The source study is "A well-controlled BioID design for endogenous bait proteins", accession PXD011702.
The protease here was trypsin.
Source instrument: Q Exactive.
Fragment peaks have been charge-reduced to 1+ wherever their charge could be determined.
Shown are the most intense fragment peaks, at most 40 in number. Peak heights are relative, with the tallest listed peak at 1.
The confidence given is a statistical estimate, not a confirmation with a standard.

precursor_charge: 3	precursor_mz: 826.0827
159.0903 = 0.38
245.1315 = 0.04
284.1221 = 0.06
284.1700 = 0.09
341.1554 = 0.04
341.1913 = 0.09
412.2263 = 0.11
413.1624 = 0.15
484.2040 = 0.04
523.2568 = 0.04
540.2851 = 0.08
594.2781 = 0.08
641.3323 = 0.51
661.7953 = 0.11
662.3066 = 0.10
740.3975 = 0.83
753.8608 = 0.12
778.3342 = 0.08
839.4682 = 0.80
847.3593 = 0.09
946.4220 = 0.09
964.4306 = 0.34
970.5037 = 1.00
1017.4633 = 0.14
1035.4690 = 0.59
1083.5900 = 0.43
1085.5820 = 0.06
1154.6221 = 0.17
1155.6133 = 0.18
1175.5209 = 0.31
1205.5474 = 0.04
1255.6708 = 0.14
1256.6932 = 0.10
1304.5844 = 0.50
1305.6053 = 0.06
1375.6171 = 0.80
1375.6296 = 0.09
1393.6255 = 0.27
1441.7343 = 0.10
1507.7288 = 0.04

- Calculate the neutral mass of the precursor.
  The calculation (m/z − 1.00728) × 3 returns 2475.226 Da.

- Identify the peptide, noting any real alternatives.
    APGEEFFSVAWTALMVVTQAGHK: 95%

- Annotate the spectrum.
  159.0903	imm(W)
245.1315	internal LM
284.1221	internal PGE
284.1700	y2
341.1913	y3
412.2263	y4
413.1624	internal PGEE
484.2040	b5
523.2568	y5-NH3
540.2851	y5
641.3323	y6
740.3975	y7
778.3342	b7
839.4682	y8
847.3593	b8-H2O
946.4220	b9-H2O
964.4306	b9
970.5037	y9
1017.4633	b10-H2O
1035.4690	b10
1083.5900	y10
1154.6221	y11
1255.6708	y12
1304.5844	b12-H2O
1375.6296	b13-H2O
1393.6255	b13
1441.7343	y13

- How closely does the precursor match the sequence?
  That is an error of +0.2 ppm, since the calculated m/z is 826.0825.

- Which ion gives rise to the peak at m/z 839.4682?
  m/z: 839.4682 | Ion: y8 | Description: the last 8 residues (VVTQAGHK), charge 1+

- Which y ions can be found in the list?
  y2, y3, y4, y5, y6, y7, y8, y9, y10, y11, y12 and y13.